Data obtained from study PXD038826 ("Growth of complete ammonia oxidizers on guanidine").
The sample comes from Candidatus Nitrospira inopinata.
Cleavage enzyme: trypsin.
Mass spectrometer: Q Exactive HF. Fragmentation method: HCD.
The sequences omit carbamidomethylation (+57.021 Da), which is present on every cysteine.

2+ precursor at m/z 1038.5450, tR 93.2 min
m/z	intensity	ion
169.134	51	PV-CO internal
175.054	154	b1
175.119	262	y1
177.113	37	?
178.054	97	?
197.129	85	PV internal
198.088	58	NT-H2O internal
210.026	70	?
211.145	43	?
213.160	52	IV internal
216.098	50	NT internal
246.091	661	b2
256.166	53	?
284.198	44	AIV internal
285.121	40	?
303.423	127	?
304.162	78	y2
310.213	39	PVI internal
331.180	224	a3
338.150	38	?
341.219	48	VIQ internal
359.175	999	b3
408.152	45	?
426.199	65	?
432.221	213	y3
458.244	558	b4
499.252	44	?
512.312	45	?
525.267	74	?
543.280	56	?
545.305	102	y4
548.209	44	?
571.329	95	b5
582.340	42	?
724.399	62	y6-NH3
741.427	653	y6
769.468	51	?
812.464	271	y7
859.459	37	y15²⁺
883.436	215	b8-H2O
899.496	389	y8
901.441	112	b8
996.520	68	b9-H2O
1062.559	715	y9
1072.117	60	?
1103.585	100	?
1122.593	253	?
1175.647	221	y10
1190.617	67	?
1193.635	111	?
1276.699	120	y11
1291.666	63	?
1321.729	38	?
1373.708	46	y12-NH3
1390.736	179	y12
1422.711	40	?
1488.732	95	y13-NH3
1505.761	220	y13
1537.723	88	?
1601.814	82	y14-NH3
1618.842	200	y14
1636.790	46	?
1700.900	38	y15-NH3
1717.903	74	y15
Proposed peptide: (+43.01)-MAIVLDNTIYSAPVIQER
Conf.: strong, 90%
Modified residues: carbamylation on the N-terminus; Calculated mass: 2075.0721 Da; Mass error: +1.6 ppm; Protein: Protein translocase subunit SecD (secD, A0A0S4KY56); Taxon: Candidatus Nitrospira; Order taken from the database: P13-V14